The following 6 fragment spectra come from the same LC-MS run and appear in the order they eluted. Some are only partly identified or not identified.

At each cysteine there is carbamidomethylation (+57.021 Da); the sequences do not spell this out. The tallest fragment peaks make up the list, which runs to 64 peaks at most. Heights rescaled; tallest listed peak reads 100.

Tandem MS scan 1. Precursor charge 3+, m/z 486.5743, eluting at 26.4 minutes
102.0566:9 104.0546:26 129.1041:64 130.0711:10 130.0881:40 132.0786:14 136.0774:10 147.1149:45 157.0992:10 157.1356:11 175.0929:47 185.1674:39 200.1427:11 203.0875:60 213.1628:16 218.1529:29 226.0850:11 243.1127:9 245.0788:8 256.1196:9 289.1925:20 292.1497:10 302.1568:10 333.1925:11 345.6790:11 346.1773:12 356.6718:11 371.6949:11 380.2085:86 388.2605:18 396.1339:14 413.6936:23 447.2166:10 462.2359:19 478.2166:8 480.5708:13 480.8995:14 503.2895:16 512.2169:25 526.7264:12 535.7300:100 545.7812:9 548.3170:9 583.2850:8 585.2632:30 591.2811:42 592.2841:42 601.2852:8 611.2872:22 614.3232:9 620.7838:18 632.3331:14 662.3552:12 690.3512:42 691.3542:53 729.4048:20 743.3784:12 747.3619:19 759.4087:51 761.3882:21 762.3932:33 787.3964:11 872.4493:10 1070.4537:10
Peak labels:
- 102.0566: imm. E
- 129.1041: y1-H2O
- 130.0881: y1-NH3
- 147.1149: y1
- 200.1427: y2-H2O
- 218.1529: y2
- 226.0850: b2-H2O
- 256.1196: b4-H2O++
- 289.1925: y3
- 388.2605: y4
- 413.6936: b7++
- 478.2166: b8++
- 480.5708: precursor-H2O+++
- 480.8995: precursor-NH3+++
- 503.2895: y5
- 512.2169: b4-NH3
- 526.7264: b9-H2O++
- 535.7300: b9++
- 585.2632: b10++
- 611.2872: b5-NH3
- 614.3232: y6-H2O
- 620.7838: b11++
- 632.3331: y6
- 747.3619: y7
- 1070.4537: b9
Candidate sequences:
#1 QDREVT(-h2o)DEDVAAK (prob. 0.80)

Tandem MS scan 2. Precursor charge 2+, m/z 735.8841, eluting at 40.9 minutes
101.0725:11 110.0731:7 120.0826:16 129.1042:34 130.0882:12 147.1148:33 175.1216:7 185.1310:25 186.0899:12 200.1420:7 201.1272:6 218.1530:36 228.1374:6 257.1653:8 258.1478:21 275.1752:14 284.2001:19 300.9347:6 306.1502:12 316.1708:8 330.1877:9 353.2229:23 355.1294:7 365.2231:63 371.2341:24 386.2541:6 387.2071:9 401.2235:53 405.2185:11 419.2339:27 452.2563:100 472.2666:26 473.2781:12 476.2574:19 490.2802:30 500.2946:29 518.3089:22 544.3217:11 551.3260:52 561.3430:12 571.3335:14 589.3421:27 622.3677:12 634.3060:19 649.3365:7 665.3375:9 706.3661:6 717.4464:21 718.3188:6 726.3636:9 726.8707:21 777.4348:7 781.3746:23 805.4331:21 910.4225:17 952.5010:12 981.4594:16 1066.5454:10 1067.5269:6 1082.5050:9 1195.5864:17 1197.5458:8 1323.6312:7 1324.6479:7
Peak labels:
- 101.0725: imm. Q
- 120.0826: imm. F
- 129.1042: y1-H2O
- 130.0882: y1-NH3
- 147.1148: y1
- 257.1653: y2-H2O
- 258.1478: y2-NH3
- 275.1752: y2
- 649.3365: b5
- 665.3375: y5
- 706.3661: b6
- 726.3636: precursor-H2O++
- 726.8707: precursor-NH3++
- 777.4348: a7
- 805.4331: b7
- 952.5010: b8
- 1066.5454: b9
- 1195.5864: b10
- 1323.6312: b11
Candidate sequences:
#1 RSEIYGVFNEQK at M+1 (prob. 0.99)
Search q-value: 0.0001

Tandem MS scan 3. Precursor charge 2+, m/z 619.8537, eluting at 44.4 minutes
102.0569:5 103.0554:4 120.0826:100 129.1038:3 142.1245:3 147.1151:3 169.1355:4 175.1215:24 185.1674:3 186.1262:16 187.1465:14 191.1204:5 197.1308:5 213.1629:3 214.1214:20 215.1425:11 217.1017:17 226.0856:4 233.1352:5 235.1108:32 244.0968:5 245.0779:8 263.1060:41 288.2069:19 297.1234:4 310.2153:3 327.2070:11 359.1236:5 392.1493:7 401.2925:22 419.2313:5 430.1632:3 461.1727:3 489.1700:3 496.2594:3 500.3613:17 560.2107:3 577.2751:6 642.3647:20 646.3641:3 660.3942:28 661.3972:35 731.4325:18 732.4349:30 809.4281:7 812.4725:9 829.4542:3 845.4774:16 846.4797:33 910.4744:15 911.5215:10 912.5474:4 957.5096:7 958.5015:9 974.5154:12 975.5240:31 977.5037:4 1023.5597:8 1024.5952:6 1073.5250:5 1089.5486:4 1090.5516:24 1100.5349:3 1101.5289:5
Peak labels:
- 129.1038: y1-H2O
- 147.1151: y1
- 187.1465: a2
- 197.1308: b2-H2O
- 215.1425: b2
- 310.2153: b3-H2O
- 419.2313: y4
- 646.3641: y6
- 809.4281: y7
- 910.4744: y8
- 1023.5597: y9
Candidate sequences:
#1 LTITYNISGQK at M+1 (prob. 0.90)
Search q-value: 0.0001

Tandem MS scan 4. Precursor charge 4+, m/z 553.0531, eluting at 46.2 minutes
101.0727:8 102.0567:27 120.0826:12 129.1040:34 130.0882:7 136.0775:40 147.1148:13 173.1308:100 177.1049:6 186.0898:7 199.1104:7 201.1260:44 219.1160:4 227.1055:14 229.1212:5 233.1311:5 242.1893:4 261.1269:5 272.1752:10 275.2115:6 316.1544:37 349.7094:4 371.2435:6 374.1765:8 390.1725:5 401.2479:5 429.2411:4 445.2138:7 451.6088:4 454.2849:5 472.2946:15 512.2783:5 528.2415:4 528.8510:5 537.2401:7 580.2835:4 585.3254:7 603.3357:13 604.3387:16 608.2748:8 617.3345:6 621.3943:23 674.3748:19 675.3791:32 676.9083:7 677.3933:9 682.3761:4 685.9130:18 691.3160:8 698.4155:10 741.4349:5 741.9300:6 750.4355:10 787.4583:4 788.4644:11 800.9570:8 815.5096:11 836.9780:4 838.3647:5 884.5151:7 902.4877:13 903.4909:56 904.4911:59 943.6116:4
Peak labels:
- 101.0727: imm. Q
- 102.0567: imm. E
- 120.0826: imm. F
- 129.1040: y1-H2O
- 130.0882: y1-NH3
- 136.0775: imm. Y
- 147.1148: y1
- 233.1311: a2
- 261.1269: b2
- 275.2115: y2
- 374.1765: int. PEF
- 390.1725: b3
- 445.2138: int. PEFA
- 528.8510: y9++
- 537.2401: b4
- 580.2835: a5
- 608.2748: b5
- 621.3943: y11++
- 676.9083: y12-H2O++
- 677.3933: y12-NH3++
- 682.3761: y18+++
- 685.9130: y12++
- 691.3160: b6-H2O
- 741.4349: y13-H2O++
- 741.9300: y13-NH3++
- 750.4355: y13++
- 800.9570: y14++
- 815.5096: y7
- 838.3647: b7
- 943.6116: y8
Candidate sequences:
#1 YPEFATEEGQLKGIEQLKK at M+1 (prob. 0.99)
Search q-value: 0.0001

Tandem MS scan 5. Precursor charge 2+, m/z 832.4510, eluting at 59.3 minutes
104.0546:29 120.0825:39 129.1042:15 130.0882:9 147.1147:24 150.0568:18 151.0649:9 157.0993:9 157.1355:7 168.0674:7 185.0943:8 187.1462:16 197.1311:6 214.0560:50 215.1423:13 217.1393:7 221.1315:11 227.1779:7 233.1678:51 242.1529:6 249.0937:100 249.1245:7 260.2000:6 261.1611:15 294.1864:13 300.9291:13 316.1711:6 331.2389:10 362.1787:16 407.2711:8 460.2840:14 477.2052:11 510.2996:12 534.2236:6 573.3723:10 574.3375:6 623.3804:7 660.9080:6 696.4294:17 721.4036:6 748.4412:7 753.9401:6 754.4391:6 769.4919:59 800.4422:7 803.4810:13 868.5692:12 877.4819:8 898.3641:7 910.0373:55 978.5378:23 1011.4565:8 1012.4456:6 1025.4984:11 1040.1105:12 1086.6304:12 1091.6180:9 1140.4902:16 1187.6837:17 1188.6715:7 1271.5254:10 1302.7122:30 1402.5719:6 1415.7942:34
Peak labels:
- 104.0546: imm. M
- 129.1042: y1-H2O
- 130.0882: y1-NH3
- 147.1147: y1
- 185.0943: b2-CH4SO
- 249.0937: b2
- 260.2000: y2
- 331.2389: y3
- 362.1787: b3
- 460.2840: y4
- 477.2052: b4
- 510.2996: int. PVIEA
- 534.2236: int. DTW(diox)V
- 573.3723: y5
- 623.3804: int. PVIEAI
- 769.4919: y7
- 800.4422: precursor-CH4SO++
- 868.5692: y8
- 1086.6304: y9
- 1187.6837: y10
- 1302.7122: y11
- 1415.7942: y12
Candidate sequences:
#1 TM(ox)IDTW(diox)VPVIEAIK (prob. 0.90)
Error: +20.2 ppm | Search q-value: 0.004

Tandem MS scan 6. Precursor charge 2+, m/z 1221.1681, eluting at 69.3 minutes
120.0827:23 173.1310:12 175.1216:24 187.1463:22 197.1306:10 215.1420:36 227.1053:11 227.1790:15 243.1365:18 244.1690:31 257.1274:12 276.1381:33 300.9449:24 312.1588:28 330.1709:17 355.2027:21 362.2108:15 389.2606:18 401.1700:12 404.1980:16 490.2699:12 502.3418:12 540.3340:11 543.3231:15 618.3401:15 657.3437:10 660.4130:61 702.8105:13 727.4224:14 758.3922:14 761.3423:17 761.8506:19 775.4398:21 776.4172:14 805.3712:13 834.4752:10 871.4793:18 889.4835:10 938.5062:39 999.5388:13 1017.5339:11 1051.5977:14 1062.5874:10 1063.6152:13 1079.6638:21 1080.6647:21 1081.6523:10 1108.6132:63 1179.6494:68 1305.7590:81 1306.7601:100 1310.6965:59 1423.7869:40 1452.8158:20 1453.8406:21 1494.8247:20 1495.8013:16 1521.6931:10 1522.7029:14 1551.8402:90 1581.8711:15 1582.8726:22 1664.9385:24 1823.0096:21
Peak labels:
- 120.0827: imm. F
- 175.1216: y1
- 187.1463: a2
- 197.1306: b2-H2O
- 215.1420: b2
- 257.1274: int. QQ
- 276.1381: int. FQ
- 362.2108: b3
- 389.2606: y3
- 404.1980: int. FQQ
- 490.2699: b4
- 502.3418: y4
- 618.3401: b5
- 657.3437: b6-H2O
- 660.4130: y6
- 758.3922: b7-H2O
- 775.4398: y7
- 776.4172: y15++
- 871.4793: b8-H2O
- 889.4835: b8
- 938.5062: y8
- 999.5388: b10-H2O
- 1017.5339: b10
- 1051.5977: y9
- 1108.6132: y10
- 1179.6494: y11
- 1310.6965: y12
- 1423.7869: y13
- 1494.8247: y14
- 1551.8402: y15
- 1664.9385: y16
- 1823.0096: y18
Candidate sequences:
#1 TLFQQGTLGALMAGLYDGTLTIR at M+1 (prob. 0.99)
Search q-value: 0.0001

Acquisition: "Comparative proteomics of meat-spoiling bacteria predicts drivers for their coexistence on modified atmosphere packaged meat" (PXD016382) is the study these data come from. Experimental condition: material: bacterial cells; medium: meat simulation medium; time: exponential growth phase. Proteins were proteolysed with trypsin. Tandem mass spectra were obtained on Q Exactive HF-X by means of HCD fragmentation.